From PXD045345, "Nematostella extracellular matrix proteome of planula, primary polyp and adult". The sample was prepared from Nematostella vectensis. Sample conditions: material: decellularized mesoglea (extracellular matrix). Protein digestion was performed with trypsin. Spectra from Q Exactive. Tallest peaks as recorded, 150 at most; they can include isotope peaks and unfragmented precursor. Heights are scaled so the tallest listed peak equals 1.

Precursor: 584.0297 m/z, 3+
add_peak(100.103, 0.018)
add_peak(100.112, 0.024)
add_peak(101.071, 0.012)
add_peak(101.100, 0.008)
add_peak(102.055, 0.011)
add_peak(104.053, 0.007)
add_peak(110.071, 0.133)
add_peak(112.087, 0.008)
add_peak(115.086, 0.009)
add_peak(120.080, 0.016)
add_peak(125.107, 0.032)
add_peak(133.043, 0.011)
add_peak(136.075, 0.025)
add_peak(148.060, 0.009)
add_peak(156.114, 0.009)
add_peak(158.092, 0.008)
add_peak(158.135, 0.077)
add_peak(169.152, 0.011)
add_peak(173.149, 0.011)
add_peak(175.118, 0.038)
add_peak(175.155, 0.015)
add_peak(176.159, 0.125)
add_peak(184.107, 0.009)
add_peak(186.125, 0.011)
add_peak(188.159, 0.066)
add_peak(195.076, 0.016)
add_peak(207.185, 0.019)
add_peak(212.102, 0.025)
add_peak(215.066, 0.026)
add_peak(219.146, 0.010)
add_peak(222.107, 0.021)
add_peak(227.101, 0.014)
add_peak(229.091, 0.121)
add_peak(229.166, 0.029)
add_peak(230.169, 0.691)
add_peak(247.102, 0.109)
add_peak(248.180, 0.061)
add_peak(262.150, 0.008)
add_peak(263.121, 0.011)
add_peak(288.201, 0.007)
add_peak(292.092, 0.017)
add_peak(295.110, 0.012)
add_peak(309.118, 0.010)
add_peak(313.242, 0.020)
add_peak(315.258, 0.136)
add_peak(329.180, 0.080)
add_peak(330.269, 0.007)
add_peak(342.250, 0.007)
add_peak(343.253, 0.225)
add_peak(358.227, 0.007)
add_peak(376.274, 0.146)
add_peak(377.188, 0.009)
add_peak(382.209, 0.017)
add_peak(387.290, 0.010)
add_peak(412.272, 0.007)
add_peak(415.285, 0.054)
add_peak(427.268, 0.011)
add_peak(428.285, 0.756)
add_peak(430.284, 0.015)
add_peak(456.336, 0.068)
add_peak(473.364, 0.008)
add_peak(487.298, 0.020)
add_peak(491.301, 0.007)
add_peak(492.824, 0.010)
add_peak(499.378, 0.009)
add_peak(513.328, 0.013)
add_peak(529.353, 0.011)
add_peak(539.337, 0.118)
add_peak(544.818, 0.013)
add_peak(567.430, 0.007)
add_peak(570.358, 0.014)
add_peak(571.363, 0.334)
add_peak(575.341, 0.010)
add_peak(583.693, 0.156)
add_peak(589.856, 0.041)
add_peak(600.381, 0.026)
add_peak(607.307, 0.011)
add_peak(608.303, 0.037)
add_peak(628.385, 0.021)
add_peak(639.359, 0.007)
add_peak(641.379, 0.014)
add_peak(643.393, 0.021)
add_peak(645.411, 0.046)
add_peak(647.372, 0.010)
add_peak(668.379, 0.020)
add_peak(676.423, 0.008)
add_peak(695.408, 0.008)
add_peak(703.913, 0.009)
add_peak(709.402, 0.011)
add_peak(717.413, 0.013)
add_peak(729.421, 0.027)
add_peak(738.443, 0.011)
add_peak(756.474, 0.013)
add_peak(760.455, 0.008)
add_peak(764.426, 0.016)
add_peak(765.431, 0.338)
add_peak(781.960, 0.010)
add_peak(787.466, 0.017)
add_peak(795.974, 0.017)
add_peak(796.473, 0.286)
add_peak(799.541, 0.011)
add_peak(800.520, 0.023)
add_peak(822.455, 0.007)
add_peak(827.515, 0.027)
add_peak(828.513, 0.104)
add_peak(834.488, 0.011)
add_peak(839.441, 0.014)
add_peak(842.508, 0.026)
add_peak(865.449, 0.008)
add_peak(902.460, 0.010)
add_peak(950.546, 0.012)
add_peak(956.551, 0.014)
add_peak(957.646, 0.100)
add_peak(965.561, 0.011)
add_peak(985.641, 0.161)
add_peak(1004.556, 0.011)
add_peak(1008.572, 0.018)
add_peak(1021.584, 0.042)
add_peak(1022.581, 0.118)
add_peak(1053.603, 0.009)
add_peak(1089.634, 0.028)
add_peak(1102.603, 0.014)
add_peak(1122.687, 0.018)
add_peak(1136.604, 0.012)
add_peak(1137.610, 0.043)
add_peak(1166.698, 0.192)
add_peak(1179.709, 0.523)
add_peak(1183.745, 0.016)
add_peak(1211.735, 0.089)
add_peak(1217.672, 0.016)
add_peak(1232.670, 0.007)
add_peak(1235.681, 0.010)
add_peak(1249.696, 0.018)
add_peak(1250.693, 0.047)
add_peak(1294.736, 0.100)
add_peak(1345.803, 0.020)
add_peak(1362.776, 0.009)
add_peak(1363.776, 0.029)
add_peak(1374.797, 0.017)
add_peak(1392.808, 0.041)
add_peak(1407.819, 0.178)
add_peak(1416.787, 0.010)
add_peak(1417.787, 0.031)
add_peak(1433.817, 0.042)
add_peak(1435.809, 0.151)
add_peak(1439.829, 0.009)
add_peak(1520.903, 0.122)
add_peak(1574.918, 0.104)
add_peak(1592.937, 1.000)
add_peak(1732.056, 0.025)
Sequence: [+229.1629]-IIDGK[+229.1629]PEYK[+229.1629]
Assignment confidence: 99%
PTMs: a TMT 6/10/11-plex tag on the N-terminus, a TMT 6/10/11-plex tag on K5 and a TMT 6/10/11-plex tag on K9 | Formula: C73[13C]12H139N14[15N]3O21 | Precursor mass error: +1.6 ppm | Share of listed intensity explained: 38% | Backbone bonds with an ion: 8 of 8 | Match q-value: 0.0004 | Protein's organism: Nematostella vectensis | Stretches of unproven order: none
Explained peaks:
m/z 102.055: E immonium
m/z 136.075: Y immonium
m/z 230.169: whole tag
m/z 315.258: a1+
m/z 343.253: b1+
m/z 376.274: y1+
m/z 456.336: b2+
m/z 539.337: y2+
m/z 571.363: b3+
m/z 628.385: b4+
m/z 639.359: y7-NH3++
m/z 641.379: int(GK[+229.1629]PE)
m/z 643.393: int(IDGK[+229.1629])
m/z 668.379: y3+
m/z 695.408: y8-H2O++
m/z 765.431: y4+
m/z 957.646: a5+
m/z 985.641: b5+
m/z 1122.687: y5+
m/z 1179.709: y6+
m/z 1183.745: a7+
m/z 1211.735: b7+
m/z 1294.736: y7+
m/z 1374.797: b8+
m/z 1407.819: y8+